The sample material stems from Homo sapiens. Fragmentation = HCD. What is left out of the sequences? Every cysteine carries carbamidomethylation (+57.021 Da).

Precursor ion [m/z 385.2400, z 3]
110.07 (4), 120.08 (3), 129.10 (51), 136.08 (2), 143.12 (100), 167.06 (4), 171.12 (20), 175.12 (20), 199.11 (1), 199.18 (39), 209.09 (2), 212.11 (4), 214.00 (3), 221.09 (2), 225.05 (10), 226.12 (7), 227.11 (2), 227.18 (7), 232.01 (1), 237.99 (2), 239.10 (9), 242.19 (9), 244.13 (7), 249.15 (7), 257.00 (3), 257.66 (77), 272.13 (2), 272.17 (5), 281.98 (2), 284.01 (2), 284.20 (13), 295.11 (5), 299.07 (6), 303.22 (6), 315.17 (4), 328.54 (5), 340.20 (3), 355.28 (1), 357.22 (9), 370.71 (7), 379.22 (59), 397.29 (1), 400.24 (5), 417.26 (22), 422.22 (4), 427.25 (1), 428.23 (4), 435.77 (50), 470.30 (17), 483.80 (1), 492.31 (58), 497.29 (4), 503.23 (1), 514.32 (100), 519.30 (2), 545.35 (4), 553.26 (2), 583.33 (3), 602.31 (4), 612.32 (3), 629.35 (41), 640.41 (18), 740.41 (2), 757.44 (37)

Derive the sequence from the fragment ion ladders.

Taking the precursor at m/z 385.2400 with its charge of 3+, we get a neutral mass of 1152.698 Da.

In the y series, reading runs from the C-terminus and begins at water plus a proton (19.018):
y1 175.12: +156.10 = R
y2 303.22: +128.10 = K
y3 417.26: +114.04 = N
y4 514.32: +97.06 = P
y5 629.35: +115.03 = D
y6 757.44: +128.09 = K
Final y -> MH+: 396.27 = an unresolved gap

b fragments, read from the N-terminus, starting with one proton (1.007):
b2 171.12: +170.11 = maybe A + V, or G + L/I; order not shown
b3 284.20: +113.08 = L/I
b4 397.29: +113.09 = L/I
b6 640.41: +243.12 = maybe D + K, or G + W, or R + S; order not shown

These steps get as far as [gap 170.11]LLKDPNKR, leaving the gaps open. L is written for L/I.

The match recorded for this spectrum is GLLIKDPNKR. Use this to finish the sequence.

- GL: calculated 170.106, observed 170.11
Calculated mass 1152.698 Da; observed 1152.698 Da.

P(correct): 0.99
Marked peaks: 143.12 a2 | 171.12 b2 | 175.12 y1 | 199.18 LL-CO internal | 212.11 PN internal | 227.18 LL internal | 242.19 IK internal | 244.13 KD internal | 249.15 y4-NH3^2 | 257.66 y4^2 | 284.20 b3 | 303.22 y2 | 315.17 y5^2 | 328.54 y8^3 | 340.20 PNK internal | 355.28 LIK internal | 357.22 IKD internal | 370.71 y6-NH3^2 | 379.22 y6^2 | 397.29 b4 | 400.24 y3-NH3 | 417.26 y3 | 427.25 y7-NH3^2 | 435.77 y7^2 | 470.30 LIKD internal | 483.80 y8-NH3^2 | 492.31 y8^2 | 497.29 y4-NH3 | 514.32 y4 | 612.32 y5-NH3 | 629.35 y5 | 640.41 b6 | 740.41 y6-NH3 | 757.44 y6